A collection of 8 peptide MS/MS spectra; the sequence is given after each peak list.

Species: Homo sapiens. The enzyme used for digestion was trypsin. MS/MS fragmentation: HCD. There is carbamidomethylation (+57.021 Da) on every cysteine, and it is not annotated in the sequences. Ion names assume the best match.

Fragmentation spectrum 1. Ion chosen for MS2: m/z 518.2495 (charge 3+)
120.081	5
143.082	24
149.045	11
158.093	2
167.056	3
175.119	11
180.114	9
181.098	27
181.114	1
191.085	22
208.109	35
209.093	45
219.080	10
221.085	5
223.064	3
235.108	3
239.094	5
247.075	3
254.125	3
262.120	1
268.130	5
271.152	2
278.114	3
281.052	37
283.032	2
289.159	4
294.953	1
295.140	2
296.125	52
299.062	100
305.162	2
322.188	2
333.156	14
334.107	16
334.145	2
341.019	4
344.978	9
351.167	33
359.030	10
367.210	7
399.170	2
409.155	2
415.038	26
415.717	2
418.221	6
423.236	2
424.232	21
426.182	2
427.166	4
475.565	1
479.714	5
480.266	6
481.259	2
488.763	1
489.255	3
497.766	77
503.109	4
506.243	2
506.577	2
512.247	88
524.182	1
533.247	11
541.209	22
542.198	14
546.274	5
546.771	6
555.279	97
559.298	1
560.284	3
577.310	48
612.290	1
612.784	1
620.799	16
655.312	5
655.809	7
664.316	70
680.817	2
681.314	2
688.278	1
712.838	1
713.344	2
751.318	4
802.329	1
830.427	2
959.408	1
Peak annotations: 175.119 [y1]; 322.188 [y2]; 423.236 [y3]; 577.310 [y5]; 289.159 [y5^2+]; 367.210 [y6^2+]; 424.232 [y7^2+]; 497.766 [y8^2+]; 555.279 [y9^2+]; 620.799 [y10^2+]; 664.316 [y11^2+]; 712.838 [y12^2+]; 475.565 [y12^3+]; 158.093 [y1-NH3]; 305.162 [y2-NH3]; 559.298 [y5-H2O]; 560.284 [y5-NH3]; 830.427 [y7-NH3]; 415.717 [y7-NH3^2+]; 488.763 [y8-H2O^2+]; 489.255 [y8-NH3^2+]; 546.274 [y9-H2O^2+]; 546.771 [y9-NH3^2+]; 612.290 [y10-NH3^2+]; 655.312 [y11-H2O^2+]; 655.809 [y11-NH3^2+]; 208.109 [b2-H2O]; 209.093 [b2-NH3]; 295.140 [b3-H2O]; 296.125 [b3-NH3]; 426.182 [b4-H2O]; 427.166 [b4-NH3]; 541.209 [b5-H2O]; 542.198 [b5-NH3]; 688.278 [b6-H2O]; 959.408 [b8-NH3]; 479.714 [b8-H2O^2+]; 680.817 [b12-H2O^2+]; 512.247 [precursor-H2O^3+]; 191.085 [internal SM-CO]; 219.080 [internal SM]; 247.075 [internal MD]; 262.120 [internal FN]; 271.152 [internal NR]; 334.107 [internal SMD]; 418.221 [internal FNR]; 533.247 [internal DFNR]; 120.081 [imm(F)]; 681.314 [b12-H2O^2+ iso1]
First choice: QPSMDFNRPGTFR [99%]
Calculated mass: 1551.7252 Da; Protein: Zinc finger CCHC domain-containing protein 14 (ZCCHC14, Q8WYQ9); Residues: 923-935; Order taken from the database: P9-G10

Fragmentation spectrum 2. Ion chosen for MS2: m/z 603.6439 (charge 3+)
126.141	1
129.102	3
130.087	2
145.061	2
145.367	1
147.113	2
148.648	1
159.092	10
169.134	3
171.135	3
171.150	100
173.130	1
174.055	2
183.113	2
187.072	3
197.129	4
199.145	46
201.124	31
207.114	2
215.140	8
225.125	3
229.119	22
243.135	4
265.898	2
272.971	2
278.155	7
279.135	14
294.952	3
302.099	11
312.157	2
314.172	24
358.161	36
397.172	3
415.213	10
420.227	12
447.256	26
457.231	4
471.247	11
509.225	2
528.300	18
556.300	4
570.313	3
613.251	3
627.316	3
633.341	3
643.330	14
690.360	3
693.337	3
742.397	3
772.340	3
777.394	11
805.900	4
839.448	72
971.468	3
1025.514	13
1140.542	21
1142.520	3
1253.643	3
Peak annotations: 147.113 [y1]; 278.155 [y2]; 415.213 [y3]; 528.300 [y4]; 643.330 [y5]; 742.397 [y6]; 839.448 [y7]; 420.227 [y7^2+]; 1025.514 [y9]; 1140.542 [y10]; 627.316 [y11^2+]; 805.900 [y14^2+]; 199.145 [b2]; 314.172 [b3]; 556.300 [b5]; 129.102 [y1-H2O]; 130.087 [y1-NH3]; 171.150 [a2]; 169.134 [internal PV-CO]; 187.072 [internal GE]; 197.129 [internal PV]; 201.124 [internal DI-CO]; 215.140 [internal IE-CO]; 225.125 [internal IE-H2O]; 229.119 [internal DI]; 243.135 [internal IE]; 302.099 [internal N(deam)GE]; 312.157 [internal PVD]; 358.161 [internal DIE]; 457.231 [internal VDIE]; 471.247 [internal DIEL]
First choice: VVDIELN(deam)GEPVDLHMK [99%]
Calculated mass: 1807.9026 Da; Protein: Phosphatidate phosphatase LPIN3 (LPIN3, Q9BQK8); Residues: 64-79; Order taken from the database: I4-E5, G8-E9

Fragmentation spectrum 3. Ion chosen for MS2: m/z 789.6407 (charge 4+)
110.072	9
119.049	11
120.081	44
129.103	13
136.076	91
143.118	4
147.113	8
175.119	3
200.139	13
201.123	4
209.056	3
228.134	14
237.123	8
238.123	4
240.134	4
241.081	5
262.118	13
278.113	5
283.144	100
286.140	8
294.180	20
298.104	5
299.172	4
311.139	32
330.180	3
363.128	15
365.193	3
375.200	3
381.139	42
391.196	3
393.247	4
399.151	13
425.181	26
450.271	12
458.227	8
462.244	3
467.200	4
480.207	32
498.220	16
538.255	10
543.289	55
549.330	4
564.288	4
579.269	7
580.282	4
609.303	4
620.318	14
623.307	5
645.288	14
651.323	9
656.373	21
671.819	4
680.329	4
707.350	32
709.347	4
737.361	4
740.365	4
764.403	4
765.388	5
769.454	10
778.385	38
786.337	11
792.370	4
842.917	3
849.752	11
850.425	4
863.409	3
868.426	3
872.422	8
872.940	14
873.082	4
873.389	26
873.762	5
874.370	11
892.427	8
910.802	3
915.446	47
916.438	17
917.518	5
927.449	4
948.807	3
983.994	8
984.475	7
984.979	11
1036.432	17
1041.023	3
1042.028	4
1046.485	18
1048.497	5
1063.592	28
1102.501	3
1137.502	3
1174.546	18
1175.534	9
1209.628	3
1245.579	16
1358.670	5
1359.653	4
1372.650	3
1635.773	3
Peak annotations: 175.119 [y1]; 462.244 [y4]; 620.318 [y6]; 707.350 [y7]; 778.385 [y8]; 915.446 [y9]; 458.227 [y9^2+]; 1046.485 [y10]; 1174.546 [y11]; 1245.579 [y12]; 1358.670 [y13]; 1635.773 [y15]; 927.449 [y17^2+]; 983.994 [y18^2+]; 910.802 [y26^3+]; 948.807 [y27^3+]; 311.139 [b2]; 425.181 [b3]; 609.303 [b5]; 538.255 [b10^2+]; 579.269 [y11-NH3^2+]; 863.409 [b8-H2O]; 283.144 [a2]; 200.139 [internal NL-CO]; 228.134 [internal NL]; 262.118 [internal FN]; 278.113 [internal YN]; 299.172 [internal NLA]; 365.193 [internal GGHI]; 375.200 [internal FNL]; 391.196 [internal YNL]; 110.072 [imm(H)]; 120.081 [imm(F)]; 136.076 [imm(Y)]
First choice: YFNLASQGGHILAFYNLAQMHASGTGVMR isolated at M+1 [85%]
Calculated mass: 3153.5277 Da; Protein: Protein sel-1 homolog 1 (SEL1L, Q9UBV2); Residues: 509-537; Order taken from the database: Y1-F2, L4-A5, S6-H10, A13-F14, Y15-N16, G24-T25, G26-M28

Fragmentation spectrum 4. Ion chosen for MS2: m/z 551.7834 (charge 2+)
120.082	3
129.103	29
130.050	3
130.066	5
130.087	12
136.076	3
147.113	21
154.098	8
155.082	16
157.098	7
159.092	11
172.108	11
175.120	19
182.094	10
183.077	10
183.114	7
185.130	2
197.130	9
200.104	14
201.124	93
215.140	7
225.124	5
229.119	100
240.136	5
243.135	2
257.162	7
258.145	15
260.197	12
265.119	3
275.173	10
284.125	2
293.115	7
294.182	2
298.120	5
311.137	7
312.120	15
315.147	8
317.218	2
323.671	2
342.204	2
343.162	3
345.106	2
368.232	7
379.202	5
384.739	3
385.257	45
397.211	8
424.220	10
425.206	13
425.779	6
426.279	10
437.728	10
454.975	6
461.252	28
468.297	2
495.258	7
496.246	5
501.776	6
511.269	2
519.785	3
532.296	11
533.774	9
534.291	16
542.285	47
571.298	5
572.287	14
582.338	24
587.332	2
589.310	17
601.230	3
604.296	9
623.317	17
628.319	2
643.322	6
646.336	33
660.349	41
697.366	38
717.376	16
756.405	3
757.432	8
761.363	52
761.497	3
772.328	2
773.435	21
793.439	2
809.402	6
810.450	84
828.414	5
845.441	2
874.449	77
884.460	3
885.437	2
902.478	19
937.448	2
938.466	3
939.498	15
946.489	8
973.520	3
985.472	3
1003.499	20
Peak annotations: 147.113 [y1]; 275.173 [y2]; 461.252 [y3]; 589.310 [y4]; 660.349 [y5]; 773.435 [y6]; 902.478 [y7]; 973.520 [y8]; 200.104 [b2]; 129.103 [y1-H2O]; 130.087 [y1-NH3]; 257.162 [y2-H2O]; 258.145 [y2-NH3]; 571.298 [y4-H2O]; 572.287 [y4-NH3]; 643.322 [y5-NH3]; 756.405 [y6-NH3]; 884.460 [y7-H2O]; 182.094 [b2-H2O]; 183.077 [b2-NH3]; 311.137 [b3-H2O]; 312.120 [b3-NH3]; 424.220 [b4-H2O]; 425.206 [b4-NH3]; 495.258 [b5-H2O]; 496.246 [b5-NH3]; 623.317 [b6-H2O]; 809.402 [b7-H2O]; 937.448 [b8-H2O]; 172.108 [a2]; 542.285 [precursor-H2O^2+]; 159.092 [imm(W)]
First choice: QAELAQWQK isolated at M+1 [90%]
Calculated mass: 1100.5615 Da; Protein: Cytochrome c oxidase assembly factor 3 homolog, mitochondrial (COA3, Q9Y2R0); Residues: 40-48; Order taken from the database: none

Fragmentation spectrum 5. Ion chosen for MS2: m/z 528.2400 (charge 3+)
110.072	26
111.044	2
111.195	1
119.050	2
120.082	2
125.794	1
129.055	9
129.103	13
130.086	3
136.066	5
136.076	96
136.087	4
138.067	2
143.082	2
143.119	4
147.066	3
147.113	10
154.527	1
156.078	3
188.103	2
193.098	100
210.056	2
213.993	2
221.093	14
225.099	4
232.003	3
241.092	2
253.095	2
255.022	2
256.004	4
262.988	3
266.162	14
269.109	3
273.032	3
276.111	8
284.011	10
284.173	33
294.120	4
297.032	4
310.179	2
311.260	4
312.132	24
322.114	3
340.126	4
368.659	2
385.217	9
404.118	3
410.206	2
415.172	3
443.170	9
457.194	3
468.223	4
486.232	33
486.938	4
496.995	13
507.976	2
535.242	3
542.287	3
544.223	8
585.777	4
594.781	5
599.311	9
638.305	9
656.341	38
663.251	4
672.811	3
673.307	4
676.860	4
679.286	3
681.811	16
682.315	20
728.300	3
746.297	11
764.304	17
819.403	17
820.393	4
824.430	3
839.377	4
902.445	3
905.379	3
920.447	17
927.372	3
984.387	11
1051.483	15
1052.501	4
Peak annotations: 147.113 [y1]; 284.173 [y2]; 486.232 [y4]; 599.311 [y5]; 656.341 [y6]; 819.403 [y7]; 410.206 [y7^2+]; 920.447 [y8]; 1051.483 [y9]; 594.781 [y10^2+]; 638.305 [y11^2+]; 681.811 [y12^2+]; 221.093 [b2]; 663.251 [b6]; 764.304 [b7]; 927.372 [b8]; 984.387 [b9]; 129.103 [y1-H2O]; 130.086 [y1-NH3]; 266.162 [y2-H2O]; 468.223 [y4-H2O]; 902.445 [y8-H2O]; 585.777 [y10-H2O^2+]; 672.811 [y12-H2O^2+]; 673.307 [y12-NH3^2+]; 746.297 [b7-H2O]; 193.098 [a2]; 225.099 [internal SH]; 253.095 [internal DH]; 269.109 [internal HM]; 294.120 [internal SSH-H2O]; 312.132 [internal SSH]; 322.114 [internal SDH-H2O]; 340.126 [internal SDH]; 443.170 [internal SSHM]; 110.072 [imm(H)]; 136.076 [imm(Y)]; 682.315 [y12^2+ iso1]
First choice: GYSSHMTYGISDHK [99%]
Calculated mass: 1581.6882 Da; Protein: Inositol polyphosphate 5-phosphatase K (INPP5K, Q9BT40); Residues: 299-312; Order taken from the database: G1-Y2, S11-D12

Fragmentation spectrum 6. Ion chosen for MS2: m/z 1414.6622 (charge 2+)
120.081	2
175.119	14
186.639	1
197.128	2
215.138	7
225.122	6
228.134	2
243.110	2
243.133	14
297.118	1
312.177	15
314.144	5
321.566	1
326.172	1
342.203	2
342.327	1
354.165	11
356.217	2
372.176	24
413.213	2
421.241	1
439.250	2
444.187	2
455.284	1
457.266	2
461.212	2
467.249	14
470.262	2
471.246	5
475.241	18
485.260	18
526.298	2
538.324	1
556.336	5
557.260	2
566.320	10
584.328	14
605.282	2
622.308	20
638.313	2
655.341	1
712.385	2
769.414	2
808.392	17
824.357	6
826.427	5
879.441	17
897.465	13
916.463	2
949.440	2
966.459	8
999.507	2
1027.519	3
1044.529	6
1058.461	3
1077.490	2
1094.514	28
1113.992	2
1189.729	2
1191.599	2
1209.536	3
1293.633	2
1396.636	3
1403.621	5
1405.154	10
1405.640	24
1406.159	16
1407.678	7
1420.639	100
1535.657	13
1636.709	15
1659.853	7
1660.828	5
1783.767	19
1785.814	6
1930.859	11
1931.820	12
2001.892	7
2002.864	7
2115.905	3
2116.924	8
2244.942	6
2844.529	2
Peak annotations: 175.119 [y1]; 312.177 [y2]; 475.241 [y3]; 622.308 [y4]; 808.392 [y5]; 966.459 [y7]; 1094.514 [y8]; 1209.536 [y9]; 1420.639 [y11]; 1535.657 [y12]; 1636.709 [y13]; 1783.767 [y14]; 1930.859 [y15]; 2001.892 [y16]; 2115.905 [y17]; 1058.461 [y17^2+]; 243.133 [b2]; 372.176 [b3]; 485.260 [b4]; 584.328 [b5]; 712.385 [b6]; 826.427 [b7]; 897.465 [b8]; 1044.529 [b9]; 1191.599 [b10]; 1407.678 [b12]; 605.282 [y4-NH3]; 949.440 [y7-NH3]; 1077.490 [y8-NH3]; 1403.621 [y11-NH3]; 1113.992 [y18-NH3^2+]; 225.122 [b2-H2O]; 354.165 [b3-H2O]; 467.249 [b4-H2O]; 566.320 [b5-H2O]; 215.138 [a2]; 457.266 [a4]; 556.336 [a5]; 1405.154 [precursor-H2O^2+]; 1405.640 [precursor-NH3^2+]; 228.134 [internal VQ]; 243.110 [internal QN]; 314.144 [internal QNA]; 342.203 [internal ELV]; 356.217 [internal LEL]; 413.213 [internal VQNA]; 455.284 [internal LELV]; 461.212 [internal QNAF]; 470.262 [internal ELVQ]; 120.081 [imm(F)]; 2116.924 [y17 iso1]
First choice: ELELVQNAFFTDPNDQSAWFYHR isolated at M+1 [90%]
Calculated mass: 2826.3038 Da; Protein: Geranylgeranyl transferase type-2 subunit alpha (RABGGTA, Q92696); Residues: 211-233; Order taken from the database: E1-L2, P13-N14, S17-A18

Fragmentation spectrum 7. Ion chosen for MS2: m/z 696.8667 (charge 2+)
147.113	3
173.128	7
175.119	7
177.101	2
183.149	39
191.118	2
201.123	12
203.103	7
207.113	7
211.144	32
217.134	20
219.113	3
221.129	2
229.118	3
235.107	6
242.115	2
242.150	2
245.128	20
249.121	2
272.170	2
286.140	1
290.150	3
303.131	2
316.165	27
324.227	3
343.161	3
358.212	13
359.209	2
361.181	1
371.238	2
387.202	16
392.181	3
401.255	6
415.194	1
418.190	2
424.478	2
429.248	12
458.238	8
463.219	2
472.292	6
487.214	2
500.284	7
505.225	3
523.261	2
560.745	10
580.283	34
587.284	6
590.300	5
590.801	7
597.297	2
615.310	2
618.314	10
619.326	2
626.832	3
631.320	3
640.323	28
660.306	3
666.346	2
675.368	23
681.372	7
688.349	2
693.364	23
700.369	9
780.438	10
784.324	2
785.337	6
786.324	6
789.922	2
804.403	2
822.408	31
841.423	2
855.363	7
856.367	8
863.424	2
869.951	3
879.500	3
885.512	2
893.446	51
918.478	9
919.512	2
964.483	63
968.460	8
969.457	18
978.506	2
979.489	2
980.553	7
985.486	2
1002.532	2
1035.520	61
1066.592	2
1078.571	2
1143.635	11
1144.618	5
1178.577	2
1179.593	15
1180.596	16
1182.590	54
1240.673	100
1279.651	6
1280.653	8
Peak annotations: 175.119 [y1]; 523.261 [y4]; 580.283 [y5]; 693.364 [y6]; 822.408 [y7]; 893.446 [y8]; 964.483 [y9]; 1035.520 [y10]; 1182.590 [y11]; 1279.651 [y12]; 640.323 [y12^2+]; 211.144 [b2]; 358.212 [b3]; 429.248 [b4]; 500.284 [b5]; 700.369 [b7]; 804.403 [y7-H2O]; 631.320 [y12-H2O^2+]; 183.149 [a2]; 401.255 [a4]; 472.292 [a5]; 688.349 [precursor-NH3^2+]; 191.118 [internal FA-CO]; 207.113 [internal SF-CO]; 217.134 [internal PF-CO]; 219.113 [internal FA]; 235.107 [internal SF]; 245.128 [internal PF]; 290.150 [internal FAA]; 316.165 [internal PFA]; 343.161 [internal AAAQ(deam)]; 387.202 [internal PFAA]; 458.238 [internal PFAAA]; 587.284 [internal PFAAAQ(deam)]; 1280.653 [y12 iso1]
First choice: LPFAAAQ(deam)IGNSFR [99%]
Calculated mass: 1391.7197 Da; Protein: Glycine--tRNA ligase (GARS1, P41250); Residues: 319-331; Order taken from the database: N10-F12

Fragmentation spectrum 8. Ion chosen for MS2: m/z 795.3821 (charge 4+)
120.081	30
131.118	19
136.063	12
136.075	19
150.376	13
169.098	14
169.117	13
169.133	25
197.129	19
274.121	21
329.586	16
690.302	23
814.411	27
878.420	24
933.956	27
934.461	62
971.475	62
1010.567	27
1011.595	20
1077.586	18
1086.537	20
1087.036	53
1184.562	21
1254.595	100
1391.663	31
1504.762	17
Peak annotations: 690.302 [y6]; 971.475 [y9]; 1254.595 [y12]; 1391.663 [y13]; 1504.762 [y14]; 933.956 [y18^2+]; 1086.537 [y21^2+]; 274.121 [b2]; 169.098 [internal AP]; 169.133 [internal PV-CO]; 197.129 [internal PV]; 120.081 [imm(F)]; 136.075 [imm(Y)]; 934.461 [y18^2+ iso1]; 1087.036 [y21^2+ iso1]
First choice: LCSQYGTPVFSAPGHALHPGEPALGEAEER isolated at M+1 [85%]
Calculated mass: 3176.4985 Da; Protein: Microtubule-associated protein 1A (MAP1A, P78559); Residues: 954-983; Order taken from the database: L1-C2, S3-V9, F10-A12, P13-A16, P19-E21, P22-L24, G25-R30